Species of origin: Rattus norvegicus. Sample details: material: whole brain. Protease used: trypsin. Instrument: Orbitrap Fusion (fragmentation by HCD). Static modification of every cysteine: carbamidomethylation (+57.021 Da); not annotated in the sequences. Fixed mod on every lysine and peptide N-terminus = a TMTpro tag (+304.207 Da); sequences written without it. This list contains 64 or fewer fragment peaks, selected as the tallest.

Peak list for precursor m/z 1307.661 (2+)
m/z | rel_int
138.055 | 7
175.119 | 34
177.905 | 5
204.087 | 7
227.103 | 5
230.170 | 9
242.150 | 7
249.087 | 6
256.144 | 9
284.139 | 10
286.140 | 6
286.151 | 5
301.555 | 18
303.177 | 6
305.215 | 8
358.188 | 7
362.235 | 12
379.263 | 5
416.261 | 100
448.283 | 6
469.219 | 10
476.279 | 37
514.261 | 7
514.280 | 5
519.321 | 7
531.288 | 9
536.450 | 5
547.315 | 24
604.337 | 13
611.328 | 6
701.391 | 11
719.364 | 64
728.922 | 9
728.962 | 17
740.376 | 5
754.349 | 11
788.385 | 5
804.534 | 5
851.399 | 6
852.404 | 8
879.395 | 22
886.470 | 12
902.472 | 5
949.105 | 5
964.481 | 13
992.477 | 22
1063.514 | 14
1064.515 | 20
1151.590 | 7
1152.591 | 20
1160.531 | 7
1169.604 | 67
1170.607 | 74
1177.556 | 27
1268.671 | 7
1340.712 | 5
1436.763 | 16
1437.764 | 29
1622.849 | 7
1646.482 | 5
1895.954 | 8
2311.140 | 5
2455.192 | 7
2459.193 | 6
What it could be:
#1 GNAGDCLANPAVPWGQGIDIQR at M+1: 0.90
Mods: only the fixed ones
Elemental formula: C106[13C]7H178N32[15N]2O35S
Intensity explained: 80%
Backbone bonds with an ion: 17 of 21
Residues whose order the peaks leave open: P10-A11, P13-W14, G15-Q16, G17-I18
Peak labels: 175.119: y1, 303.177: y2, 416.261: y3, 531.288: y4, 701.391: y6, 886.470: y8, 1169.604: y10, 1268.671: y11, 1436.763: y13, 362.235: b1, 476.279: b2, 547.315: b3, 604.337: b4, 719.364: b5, 879.395: b6, 992.477: b7, 1063.514: b8, 1177.556: b9, 2311.140: b20, 286.151: y2-NH3, 514.261: y4-NH3, 1151.590: y10-H2O, 1160.531: b9-NH3, 448.283: a2, 519.321: a3, 851.399: a6, 964.481: a7, 242.150: int. IQ, 256.144: int. PW-CO, 284.139: int. PW, 286.140: int. GID, 469.219: int. PWGQ, 305.215: tag ion, 852.404: a6 iso1, 1064.515: b8 iso1, 1152.591: y10-H2O iso1, 1170.607: y10 iso1, 1437.764: y13 iso1